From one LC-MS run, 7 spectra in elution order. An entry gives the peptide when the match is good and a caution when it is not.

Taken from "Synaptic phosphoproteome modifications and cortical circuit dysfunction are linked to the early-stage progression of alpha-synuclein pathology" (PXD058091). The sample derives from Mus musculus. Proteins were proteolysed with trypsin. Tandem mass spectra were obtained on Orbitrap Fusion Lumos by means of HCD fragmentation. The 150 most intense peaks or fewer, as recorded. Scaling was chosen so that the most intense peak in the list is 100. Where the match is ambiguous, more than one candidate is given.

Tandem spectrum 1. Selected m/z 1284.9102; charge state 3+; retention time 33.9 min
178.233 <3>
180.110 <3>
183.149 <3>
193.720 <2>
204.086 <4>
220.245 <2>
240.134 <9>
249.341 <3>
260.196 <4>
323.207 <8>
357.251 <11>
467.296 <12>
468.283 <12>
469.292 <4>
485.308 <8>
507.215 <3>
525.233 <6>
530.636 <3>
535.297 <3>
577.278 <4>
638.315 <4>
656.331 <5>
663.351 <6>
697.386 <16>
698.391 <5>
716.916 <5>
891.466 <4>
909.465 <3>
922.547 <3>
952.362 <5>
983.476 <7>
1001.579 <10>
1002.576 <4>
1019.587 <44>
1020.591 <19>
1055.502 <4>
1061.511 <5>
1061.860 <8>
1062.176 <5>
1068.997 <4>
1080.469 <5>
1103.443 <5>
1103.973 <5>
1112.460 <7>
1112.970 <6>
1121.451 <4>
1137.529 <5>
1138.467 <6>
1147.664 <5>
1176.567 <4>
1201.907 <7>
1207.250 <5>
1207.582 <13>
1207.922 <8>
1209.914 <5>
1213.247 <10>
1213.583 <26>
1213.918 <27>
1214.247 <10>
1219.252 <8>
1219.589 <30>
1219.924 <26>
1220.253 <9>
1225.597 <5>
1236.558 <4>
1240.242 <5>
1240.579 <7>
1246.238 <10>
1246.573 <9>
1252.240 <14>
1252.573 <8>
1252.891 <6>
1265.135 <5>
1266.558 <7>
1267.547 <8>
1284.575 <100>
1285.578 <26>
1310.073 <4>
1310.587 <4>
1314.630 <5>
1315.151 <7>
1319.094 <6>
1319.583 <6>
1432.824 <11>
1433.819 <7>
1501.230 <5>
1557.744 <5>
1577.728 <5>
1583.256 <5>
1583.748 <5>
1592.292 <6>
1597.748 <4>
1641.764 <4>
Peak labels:
260.196,y2
357.251,y3
485.308,y4
697.386,y6
922.547,y8
1019.587,y9
1147.664,y10
1432.824,y13
716.916,y13(2+)
467.296,y4-18
468.283,y4-17
1001.579,y9-18
1207.582,y21-98(2+)
1597.748,y27-17(2+)
656.331,b6-98
1577.728,b27-98(2+)
1284.575,p(3+)
323.207,KPP internal
698.391,y6 13C
1002.576,y9-18 13C
1020.591,y9 13C
1433.819,y13 13C
ID: ESEKS(+79.97)LENETLNKEEDC(+57.02)HS(+79.97)PTSKPPKPDQPLK selected as M+1, probability 45%; else ES(+79.97)EKSLENETLNKEEDC(+57.02)HS(+79.97)PTSKPPKPDQPLK selected as M+1, probability 30%; else ESEKSLENET(+79.97)LNKEEDC(+57.02)HS(+79.97)PTSKPPKPDQPLK selected as M+1, probability 5%; else another sequence or form, probability 20%
Precursor neutral mass: 3851.709 Da (M+1 peak)

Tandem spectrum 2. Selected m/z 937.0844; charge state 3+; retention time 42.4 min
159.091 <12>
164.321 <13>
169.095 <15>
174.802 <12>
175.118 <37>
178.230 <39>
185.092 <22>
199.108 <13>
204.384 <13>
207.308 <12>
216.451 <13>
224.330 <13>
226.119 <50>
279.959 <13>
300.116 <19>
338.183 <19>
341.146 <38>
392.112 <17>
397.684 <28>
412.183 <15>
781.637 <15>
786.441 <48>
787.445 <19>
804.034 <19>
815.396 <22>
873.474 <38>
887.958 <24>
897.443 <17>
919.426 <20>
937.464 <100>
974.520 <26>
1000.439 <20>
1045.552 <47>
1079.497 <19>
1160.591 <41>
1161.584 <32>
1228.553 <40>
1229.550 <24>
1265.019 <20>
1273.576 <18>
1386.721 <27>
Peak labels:
175.118,y1
786.441,y7
873.474,y8
974.520,y9
1045.552,y10
1160.591,y11
338.183,b3
300.116,PSD internal
341.146,PQD internal
412.183,PQDA internal
787.445,y7 13C
ID: SLHEMS(+79.97)PSDSSPSPQDATSPQLATTR selected as M+2, probability 45%; else SLHEMSPSDSS(+79.97)PSPQDATSPQLATTR selected as M+2, probability 15%; else SLHEMSPSDSSPS(+79.97)PQDATSPQLATTR selected as M+2, probability 15%; else SLHEMSPS(+79.97)DSSPSPQDATSPQLATTR selected as M+2, probability 5%; else another sequence or form, probability 20%
Precursor neutral mass: 2808.231 Da (M+2 peak)

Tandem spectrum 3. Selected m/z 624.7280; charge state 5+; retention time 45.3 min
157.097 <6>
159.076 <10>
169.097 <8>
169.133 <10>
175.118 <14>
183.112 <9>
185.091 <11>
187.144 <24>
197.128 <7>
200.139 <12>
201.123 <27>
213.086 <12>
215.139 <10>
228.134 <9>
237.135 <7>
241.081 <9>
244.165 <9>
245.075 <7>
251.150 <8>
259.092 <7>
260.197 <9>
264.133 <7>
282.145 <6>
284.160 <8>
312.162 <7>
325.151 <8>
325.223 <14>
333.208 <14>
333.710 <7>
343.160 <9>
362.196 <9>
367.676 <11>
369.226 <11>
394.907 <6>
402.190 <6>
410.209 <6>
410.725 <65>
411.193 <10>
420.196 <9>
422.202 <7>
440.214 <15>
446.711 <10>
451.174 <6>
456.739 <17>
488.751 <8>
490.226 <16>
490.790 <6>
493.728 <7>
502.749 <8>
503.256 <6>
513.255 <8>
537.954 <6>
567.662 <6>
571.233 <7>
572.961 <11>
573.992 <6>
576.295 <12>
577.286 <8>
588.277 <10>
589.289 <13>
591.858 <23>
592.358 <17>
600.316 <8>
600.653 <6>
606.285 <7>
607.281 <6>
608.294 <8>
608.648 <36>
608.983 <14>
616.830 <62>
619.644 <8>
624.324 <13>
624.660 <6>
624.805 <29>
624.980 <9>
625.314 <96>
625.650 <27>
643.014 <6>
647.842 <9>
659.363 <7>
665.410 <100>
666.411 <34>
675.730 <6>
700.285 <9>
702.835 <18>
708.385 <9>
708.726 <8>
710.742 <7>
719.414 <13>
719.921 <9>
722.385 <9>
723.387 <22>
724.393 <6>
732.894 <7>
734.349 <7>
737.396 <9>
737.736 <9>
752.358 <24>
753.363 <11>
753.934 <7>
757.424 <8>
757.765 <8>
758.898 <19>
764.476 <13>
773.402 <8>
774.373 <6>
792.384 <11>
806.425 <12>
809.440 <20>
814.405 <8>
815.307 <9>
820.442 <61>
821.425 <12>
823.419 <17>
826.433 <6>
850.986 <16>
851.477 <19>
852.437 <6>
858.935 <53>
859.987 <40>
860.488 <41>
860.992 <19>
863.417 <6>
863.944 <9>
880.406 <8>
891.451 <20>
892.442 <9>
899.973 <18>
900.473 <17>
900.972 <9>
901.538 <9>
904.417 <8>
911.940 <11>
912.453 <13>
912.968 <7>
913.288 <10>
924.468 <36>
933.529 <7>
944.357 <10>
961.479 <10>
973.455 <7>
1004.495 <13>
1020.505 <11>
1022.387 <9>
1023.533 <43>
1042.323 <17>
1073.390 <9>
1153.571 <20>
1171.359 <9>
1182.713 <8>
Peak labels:
175.118,y1
369.226,y3
665.410,y6
333.208,y6(2+)
764.476,y7
901.538,y8
1182.713,y11
591.858,y11(2+)
394.907,y11(3+)
719.414,y14(2+)
859.987,y17(2+)
710.742,y21(3+)
169.097,b2
343.160,b4
440.214,b5
752.358,b8
753.934,y15-18(2+)
850.986,y17-18(2+)
851.477,y17-17(2+)
325.151,b4-18
422.202,b5-18
606.285,b7-18
734.349,b8-18
228.134,a3
264.133,SPP-18 internal
282.145,SPP internal
284.160,SPV internal
325.223,PVK internal
333.710,y6(2+) 13C
592.358,y11(2+) 13C
666.411,y6 13C
719.921,y14(2+) 13C
753.363,b8 13C
860.488,y17(2+) 13C
860.992,y17(2+) 13C2
ID: PASSPPSQS(+79.97)ASPVKPPSPGTPALHVPAKPPR, probability 40%; else PASSPPSQSAS(+79.97)PVKPPSPGTPALHVPAKPPR, probability 30%; else PASSPPS(+79.97)QSASPVKPPSPGTPALHVPAKPPR, probability 15%; else another sequence or form, probability 15%
Precursor neutral mass: 3118.604 Da

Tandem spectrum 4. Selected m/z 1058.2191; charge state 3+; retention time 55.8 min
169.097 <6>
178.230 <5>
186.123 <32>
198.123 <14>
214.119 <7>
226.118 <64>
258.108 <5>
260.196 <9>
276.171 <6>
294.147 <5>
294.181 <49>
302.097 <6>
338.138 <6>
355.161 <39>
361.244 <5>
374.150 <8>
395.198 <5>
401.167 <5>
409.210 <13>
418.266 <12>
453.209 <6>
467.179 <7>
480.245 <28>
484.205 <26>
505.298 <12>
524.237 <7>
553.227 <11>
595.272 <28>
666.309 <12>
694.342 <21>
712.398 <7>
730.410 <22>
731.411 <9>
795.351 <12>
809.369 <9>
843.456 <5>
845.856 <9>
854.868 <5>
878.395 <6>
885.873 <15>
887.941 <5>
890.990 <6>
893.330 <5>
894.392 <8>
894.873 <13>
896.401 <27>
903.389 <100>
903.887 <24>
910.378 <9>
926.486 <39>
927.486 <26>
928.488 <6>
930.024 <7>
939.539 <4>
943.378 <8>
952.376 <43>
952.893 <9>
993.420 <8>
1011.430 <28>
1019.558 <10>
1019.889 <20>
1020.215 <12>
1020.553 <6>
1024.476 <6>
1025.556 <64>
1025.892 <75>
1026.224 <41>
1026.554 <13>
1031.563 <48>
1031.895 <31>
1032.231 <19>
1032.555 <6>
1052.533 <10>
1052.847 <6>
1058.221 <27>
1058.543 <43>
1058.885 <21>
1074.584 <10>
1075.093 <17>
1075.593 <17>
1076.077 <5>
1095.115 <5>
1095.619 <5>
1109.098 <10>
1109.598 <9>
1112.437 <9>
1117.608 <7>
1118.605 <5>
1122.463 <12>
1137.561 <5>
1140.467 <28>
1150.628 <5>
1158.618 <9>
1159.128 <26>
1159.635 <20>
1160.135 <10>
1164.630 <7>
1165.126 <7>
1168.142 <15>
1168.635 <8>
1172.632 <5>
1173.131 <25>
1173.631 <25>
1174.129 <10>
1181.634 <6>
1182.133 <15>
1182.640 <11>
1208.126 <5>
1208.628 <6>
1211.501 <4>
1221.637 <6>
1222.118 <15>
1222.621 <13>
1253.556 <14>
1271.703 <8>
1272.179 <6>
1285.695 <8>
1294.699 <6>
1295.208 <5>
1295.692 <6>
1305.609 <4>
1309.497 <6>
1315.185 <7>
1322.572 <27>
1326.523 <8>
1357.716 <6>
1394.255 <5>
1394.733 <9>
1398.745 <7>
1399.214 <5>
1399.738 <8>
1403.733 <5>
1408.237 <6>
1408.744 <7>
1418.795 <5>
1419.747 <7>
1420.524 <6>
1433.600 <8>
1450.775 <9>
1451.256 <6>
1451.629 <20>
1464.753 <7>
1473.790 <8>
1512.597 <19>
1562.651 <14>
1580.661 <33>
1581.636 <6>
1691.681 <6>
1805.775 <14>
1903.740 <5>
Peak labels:
260.196,y2
361.244,y3
418.266,y4
505.298,y5
730.410,y7
1399.738,y13
890.990,y16(2+)
1075.093,y20(2+)
374.150,b3
843.456,b7
1024.476,b8
1222.118,b21(2+)
712.398,y7-18
926.486,b8-98
1294.699,b12-98
1109.098,b20-98(2+)
1173.131,b21-98(2+)
1221.637,b22-98(2+)
1285.695,b23-98(2+)
1357.716,b25-98(2+)
1408.237,b26-98(2+)
1464.753,b27-98(2+)
1025.556,p-98(3+)
1052.533,p-17(3+)
355.161,Q(+0.98)QP internal
731.411,y7 13C
927.486,b8-98 13C
928.488,b8-98 13C2
1025.892,p-98(3+) 13C
1026.224,p-98(3+) 13C2
1026.554,p-98(3+) 13C3
1075.593,y20(2+) 13C
1109.598,b20-98(2+) 13C
1173.631,b21-98(2+) 13C
1174.129,b21-98(2+) 13C2
1222.621,b21(2+) 13C
1295.692,b12-98 13C
1408.744,b26-98(2+) 13C
ID: MNQLLSRT(+79.97)PALSPQRPLTTQ(+0.98)QPQSGTLK, probability 50%; else MNQLLSRT(+79.97)PALSPQ(+0.98)RPLTTQQPQSGTLK, probability 25%; else MNQLLSRT(+79.97)PALSPQRPLTTQQ(+0.98)PQSGTLK, probability 10%; else another sequence or form, probability 15%
Precursor neutral mass: 3171.635 Da

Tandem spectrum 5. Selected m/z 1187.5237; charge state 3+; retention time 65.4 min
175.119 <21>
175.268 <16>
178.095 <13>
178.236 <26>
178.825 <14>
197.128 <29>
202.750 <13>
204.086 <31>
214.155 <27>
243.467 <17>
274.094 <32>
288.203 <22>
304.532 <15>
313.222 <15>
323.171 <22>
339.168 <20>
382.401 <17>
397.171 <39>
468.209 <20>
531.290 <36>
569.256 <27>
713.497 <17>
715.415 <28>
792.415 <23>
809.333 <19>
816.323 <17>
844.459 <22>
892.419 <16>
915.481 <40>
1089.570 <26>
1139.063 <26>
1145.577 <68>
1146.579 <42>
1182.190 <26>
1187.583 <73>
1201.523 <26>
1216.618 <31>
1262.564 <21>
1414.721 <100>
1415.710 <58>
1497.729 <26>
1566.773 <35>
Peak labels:
175.119,y1
288.203,y2
531.290,y5
715.415,y7
844.459,y8
915.481,y9
1145.577,y11
1216.618,y12
1414.721,y14
339.168,b3-18
397.171,b4-17
468.209,b5-17
214.155,a2
1146.579,y11 13C
ID: QIN(+0.98)GAT(+79.97)C(+57.02)SIEEEKESEASTPTATEAEALGGELR selected as M+1, probability 85%; else another sequence or form, probability 15%
Precursor neutral mass: 3559.549 Da (M+1 peak)

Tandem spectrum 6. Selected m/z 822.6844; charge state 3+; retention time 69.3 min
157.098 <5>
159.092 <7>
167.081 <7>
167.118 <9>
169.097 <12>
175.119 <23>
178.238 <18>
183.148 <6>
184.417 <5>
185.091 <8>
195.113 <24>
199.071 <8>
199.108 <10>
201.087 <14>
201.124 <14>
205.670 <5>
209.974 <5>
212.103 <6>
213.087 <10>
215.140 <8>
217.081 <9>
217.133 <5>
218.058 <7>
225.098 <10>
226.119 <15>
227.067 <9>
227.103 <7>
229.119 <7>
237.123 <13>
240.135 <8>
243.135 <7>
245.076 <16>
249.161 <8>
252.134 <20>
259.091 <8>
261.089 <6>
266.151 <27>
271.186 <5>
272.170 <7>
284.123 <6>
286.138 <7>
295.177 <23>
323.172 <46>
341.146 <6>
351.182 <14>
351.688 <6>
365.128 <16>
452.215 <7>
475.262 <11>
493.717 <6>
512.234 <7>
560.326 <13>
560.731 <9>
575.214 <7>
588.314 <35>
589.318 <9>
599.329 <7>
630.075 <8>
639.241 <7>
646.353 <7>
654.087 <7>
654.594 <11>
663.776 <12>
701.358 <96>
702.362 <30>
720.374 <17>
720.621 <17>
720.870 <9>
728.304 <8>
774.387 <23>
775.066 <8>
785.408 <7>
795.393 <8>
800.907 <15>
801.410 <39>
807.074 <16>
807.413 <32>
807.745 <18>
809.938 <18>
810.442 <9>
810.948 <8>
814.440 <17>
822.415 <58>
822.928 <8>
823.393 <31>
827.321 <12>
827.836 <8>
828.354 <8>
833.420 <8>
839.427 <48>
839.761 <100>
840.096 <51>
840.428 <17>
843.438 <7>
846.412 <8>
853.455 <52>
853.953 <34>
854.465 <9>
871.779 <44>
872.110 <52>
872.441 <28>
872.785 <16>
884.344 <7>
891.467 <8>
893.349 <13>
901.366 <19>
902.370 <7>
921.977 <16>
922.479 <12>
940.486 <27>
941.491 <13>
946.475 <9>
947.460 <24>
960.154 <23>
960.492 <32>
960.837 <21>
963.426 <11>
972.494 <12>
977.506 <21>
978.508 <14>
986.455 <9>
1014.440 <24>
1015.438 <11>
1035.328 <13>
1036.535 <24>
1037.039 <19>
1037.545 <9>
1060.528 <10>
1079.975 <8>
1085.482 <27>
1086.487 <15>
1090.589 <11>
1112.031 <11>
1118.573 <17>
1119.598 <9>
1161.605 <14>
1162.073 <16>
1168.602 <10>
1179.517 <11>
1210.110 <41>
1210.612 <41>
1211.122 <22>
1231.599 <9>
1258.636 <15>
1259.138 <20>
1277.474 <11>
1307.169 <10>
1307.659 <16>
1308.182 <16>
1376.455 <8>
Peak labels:
175.119,y1
475.262,y4
701.358,y6
351.182,y6(2+)
814.440,y7
977.506,y8
1090.589,y9
225.098,b2
1277.474,b12-98
639.241,b12-98(2+)
351.688,y6(2+) 13C
702.362,y6 13C
978.508,y8 13C
ID: HSS(+79.97)ATES(+79.97)ADSIEIYIPEAQTR selected as M+1, probability 20%; else HSS(+79.97)ATESADS(+79.97)IEIYIPEAQTR selected as M+1, probability 15%; else HSSATES(+79.97)ADS(+79.97)IEIYIPEAQTR selected as M+1, probability 15%; else HSSAT(+79.97)ESADS(+79.97)IEIYIPEAQTR selected as M+1, probability 10%; else another sequence or form, probability 40%
Precursor neutral mass: 2465.031 Da (M+1 peak)

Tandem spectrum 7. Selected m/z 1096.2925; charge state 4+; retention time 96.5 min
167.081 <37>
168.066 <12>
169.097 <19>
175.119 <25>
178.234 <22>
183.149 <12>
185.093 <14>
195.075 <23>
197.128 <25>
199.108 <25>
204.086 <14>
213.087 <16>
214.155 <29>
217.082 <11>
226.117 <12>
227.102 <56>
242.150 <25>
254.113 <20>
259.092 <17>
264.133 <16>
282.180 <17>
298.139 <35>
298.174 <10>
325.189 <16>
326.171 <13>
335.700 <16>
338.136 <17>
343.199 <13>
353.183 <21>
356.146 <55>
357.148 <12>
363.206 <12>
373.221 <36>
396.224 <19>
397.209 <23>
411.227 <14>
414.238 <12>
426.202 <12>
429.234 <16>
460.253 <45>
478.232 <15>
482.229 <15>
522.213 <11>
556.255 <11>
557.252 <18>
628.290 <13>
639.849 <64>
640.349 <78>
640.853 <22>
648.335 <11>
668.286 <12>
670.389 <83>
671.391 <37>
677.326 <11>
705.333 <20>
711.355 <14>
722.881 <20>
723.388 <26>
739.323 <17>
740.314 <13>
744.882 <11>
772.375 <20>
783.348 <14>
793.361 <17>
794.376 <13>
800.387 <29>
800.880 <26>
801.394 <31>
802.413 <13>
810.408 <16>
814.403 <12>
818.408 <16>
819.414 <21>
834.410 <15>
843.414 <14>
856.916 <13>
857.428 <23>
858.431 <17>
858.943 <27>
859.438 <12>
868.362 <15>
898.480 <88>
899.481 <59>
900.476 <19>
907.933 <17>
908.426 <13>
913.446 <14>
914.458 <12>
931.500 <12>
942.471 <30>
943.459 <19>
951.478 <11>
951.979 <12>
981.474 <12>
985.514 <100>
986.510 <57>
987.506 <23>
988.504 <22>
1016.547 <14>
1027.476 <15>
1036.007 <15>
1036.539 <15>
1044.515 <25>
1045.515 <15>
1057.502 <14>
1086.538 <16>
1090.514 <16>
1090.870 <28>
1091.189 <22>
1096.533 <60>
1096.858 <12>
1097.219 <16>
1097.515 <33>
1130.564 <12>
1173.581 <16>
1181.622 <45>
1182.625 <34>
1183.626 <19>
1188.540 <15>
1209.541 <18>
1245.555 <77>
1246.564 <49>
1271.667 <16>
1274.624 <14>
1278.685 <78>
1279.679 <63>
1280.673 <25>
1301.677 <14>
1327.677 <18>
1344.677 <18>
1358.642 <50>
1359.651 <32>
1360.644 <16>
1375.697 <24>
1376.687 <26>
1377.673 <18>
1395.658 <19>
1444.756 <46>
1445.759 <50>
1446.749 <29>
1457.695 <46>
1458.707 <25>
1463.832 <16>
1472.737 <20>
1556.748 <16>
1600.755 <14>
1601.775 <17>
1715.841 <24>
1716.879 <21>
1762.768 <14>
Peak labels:
175.119,y1
373.221,y3
460.253,y4
670.389,y6
335.700,y6(2+)
898.480,y8
985.514,y9
1278.685,y12
639.849,y12(2+)
242.150,b2
343.199,b3
414.238,b4
913.446,b8
1376.687,b25(2+)
1600.755,b29(2+)
1444.756,y14-98
722.881,y14-98(2+)
1027.476,y19-18(2+)
1036.007,y20-98(2+)
325.189,b3-18
326.171,b3-17
396.224,b4-18
397.209,b4-17
556.255,b5-18
800.387,b14-18(2+)
856.916,b15-18(2+)
857.428,b15-17(2+)
942.471,b17-17(2+)
214.155,a2
298.174,PLS internal
338.136,PEE-18 internal
356.146,PEE internal
426.202,AQPE internal
705.333,PHNVQE internal
357.148,PEE internal 13C
640.349,y12(2+) 13C
640.853,y12(2+) 13C2
671.391,y6 13C
723.388,y14-98(2+) 13C
899.481,y8 13C
914.458,b8 13C
986.510,y9 13C
987.506,y9 13C2
988.504,y9 13C3
1279.679,y12 13C
1280.673,y12 13C2
1445.759,y14-98 13C
ID: QLTAC(+57.02)PELPHNVQEILGLAQPEEPSSPS(+79.97)PPVSPMPLSPTR selected as M+1, probability 85%; else another sequence or form, probability 15%
Precursor neutral mass: 4381.141 Da (M+1 peak)